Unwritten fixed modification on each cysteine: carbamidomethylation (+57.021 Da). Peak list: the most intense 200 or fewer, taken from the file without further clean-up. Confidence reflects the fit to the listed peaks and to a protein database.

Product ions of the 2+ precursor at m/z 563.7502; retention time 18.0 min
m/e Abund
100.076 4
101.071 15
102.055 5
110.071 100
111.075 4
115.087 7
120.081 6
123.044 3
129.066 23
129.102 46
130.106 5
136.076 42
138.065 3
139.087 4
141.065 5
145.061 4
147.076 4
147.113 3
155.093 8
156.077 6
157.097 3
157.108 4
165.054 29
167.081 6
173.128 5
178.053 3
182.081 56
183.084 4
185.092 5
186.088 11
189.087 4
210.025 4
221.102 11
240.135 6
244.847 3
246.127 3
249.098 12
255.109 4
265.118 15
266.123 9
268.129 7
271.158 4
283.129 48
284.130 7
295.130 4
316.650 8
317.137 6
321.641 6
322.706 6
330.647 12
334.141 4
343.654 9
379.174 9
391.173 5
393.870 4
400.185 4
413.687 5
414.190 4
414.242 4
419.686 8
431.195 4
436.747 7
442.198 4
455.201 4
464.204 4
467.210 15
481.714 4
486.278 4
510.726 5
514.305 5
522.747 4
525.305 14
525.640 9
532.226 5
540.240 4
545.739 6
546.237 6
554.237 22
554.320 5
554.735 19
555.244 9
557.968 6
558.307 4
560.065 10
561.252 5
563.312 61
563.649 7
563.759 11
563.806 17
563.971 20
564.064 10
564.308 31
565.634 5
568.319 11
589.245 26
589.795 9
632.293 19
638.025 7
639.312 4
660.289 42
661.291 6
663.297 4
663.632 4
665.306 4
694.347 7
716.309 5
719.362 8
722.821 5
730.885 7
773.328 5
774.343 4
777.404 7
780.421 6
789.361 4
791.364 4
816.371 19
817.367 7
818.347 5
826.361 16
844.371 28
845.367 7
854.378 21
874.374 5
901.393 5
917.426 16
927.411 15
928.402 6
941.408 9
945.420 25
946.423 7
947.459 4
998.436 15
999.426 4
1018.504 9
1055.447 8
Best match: AGGSCRAPSTY, near certain, 99%
Chemical formula: C45H71N15O17S
Monoisotopic mass: 1125.4873 Da
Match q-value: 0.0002
Annotation: 101.071 = a2, 129.066 = b2, 136.076 = imm(Y), 145.061 = internal GS, 157.097 = internal PS-CO, 167.081 = internal PS-H2O, 182.081 = y1, 183.084 = y1+i, 185.092 = internal PS, 186.088 = b3, 189.087 = internal ST, 255.109 = b4-H2O, 265.118 = y2-H2O, 283.129 = y2, 284.130 = y2+i, 295.130 = b6²⁺, 317.137 = internal CR, 321.641 = b7-H2O²⁺, 330.647 = b7²⁺, 379.174 = b8²⁺, 413.687 = b9-H2O²⁺, 414.190 = b9-H2O²⁺+i, 464.204 = b10-H2O²⁺, 467.210 = y4, 561.252 = a6, 589.245 = b6, 632.293 = a7, 660.289 = b7, 661.291 = b7+i, 694.347 = y6, 826.361 = b9-H2O, 844.371 = b9, 845.367 = b9+i, 854.378 = y7, 917.426 = a10, 927.411 = b10-H2O, 928.402 = b10-NH3, 941.408 = y8, 945.420 = b10, 946.423 = b10+i, 998.436 = y9, 1055.447 = y10

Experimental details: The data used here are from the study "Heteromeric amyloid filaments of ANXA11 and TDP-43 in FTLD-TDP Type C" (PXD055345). In terms of species, the sample is from Homo sapiens. Sample details: material: prefrontal cortex, sarkosyl-insoluble filament extract; clinical group: FTLD-TDP type C; extract: sarkosyl-insoluble, chymotrypsin digest; fraction: 2. Digestion protease: chymotrypsin. The peptide ions were fragmented by HCD; the mass spectrometer was Q Exactive Plus.